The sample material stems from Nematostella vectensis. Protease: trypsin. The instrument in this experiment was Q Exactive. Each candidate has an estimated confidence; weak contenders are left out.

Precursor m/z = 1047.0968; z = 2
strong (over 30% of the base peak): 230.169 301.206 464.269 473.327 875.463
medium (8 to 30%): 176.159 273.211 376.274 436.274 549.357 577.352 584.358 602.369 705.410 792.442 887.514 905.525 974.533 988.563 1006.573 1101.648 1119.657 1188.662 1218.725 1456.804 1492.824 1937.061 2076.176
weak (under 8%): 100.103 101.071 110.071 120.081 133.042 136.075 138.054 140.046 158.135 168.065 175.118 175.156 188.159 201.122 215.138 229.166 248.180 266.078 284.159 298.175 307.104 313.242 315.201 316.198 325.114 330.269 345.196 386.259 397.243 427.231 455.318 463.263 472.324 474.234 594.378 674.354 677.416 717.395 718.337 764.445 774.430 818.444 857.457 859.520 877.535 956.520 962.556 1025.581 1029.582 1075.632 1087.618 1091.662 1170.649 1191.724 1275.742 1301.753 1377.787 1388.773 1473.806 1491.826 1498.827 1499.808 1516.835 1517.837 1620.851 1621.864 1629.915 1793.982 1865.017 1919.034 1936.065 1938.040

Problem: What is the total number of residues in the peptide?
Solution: The peptide is 15 residues long.

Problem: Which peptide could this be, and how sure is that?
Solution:
- (+229.16)-AYIQSITLVGTDEPK(+229.16) (0.99)

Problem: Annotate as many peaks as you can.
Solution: 101.071 [immonium Q]; 136.075 [immonium Y]; 201.122 [SI internal]; 215.138 [IT internal]; 230.169 [intact tag]; 273.211 [a(1)]; 301.206 [b(1)]; 376.274 [y(1)]; 436.274 [a(2)]; 455.318 [y(2)-H2O]; 464.269 [b(2)]; 473.327 [y(2)]; 549.357 [a(3)]; 577.352 [b(3)]; 584.358 [y(3)-H2O]; 602.369 [y(3)]; 677.416 [a(4)]; 705.410 [b(4)]; 717.395 [y(4)]; 764.445 [a(5)]; 774.430 [b(5)-H2O]; 792.442 [b(5)]; 818.444 [y(5)]; 857.457 [y(6)-H2O]; 875.463 [y(6)]; 877.535 [a(6)]; 887.514 [b(6)-H2O]; 905.525 [b(6)]; 956.520 [y(7)-H2O]; 974.533 [y(7)]; 988.563 [b(7)-H2O]; 1006.573 [b(7)]; 1087.618 [y(8)]; 1091.662 [a(8)]; 1101.648 [b(8)-H2O]; 1119.657 [b(8)]; 1170.649 [y(9)-H2O]; 1188.662 [y(9)]; 1218.725 [b(9)]; 1275.742 [b(10)]; 1301.753 [y(10)]; 1388.773 [y(11)]; 1473.806 [b(12)-H2O]; 1491.826 [b(12)]; 1498.827 [y(12)-H2O]; 1499.808 [y(12)-NH3]; 1516.835 [y(12)]; 1620.851 [b(13)]; 1629.915 [y(13)]

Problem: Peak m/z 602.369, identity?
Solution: The peak at m/z 602.369 belongs to y(3), i.e. the last 3 residues (EPK), charge 1+.

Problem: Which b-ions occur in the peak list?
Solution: b1, b2, b3, b4, b5, b6, b7, b8, b9, b10, b12 and b13.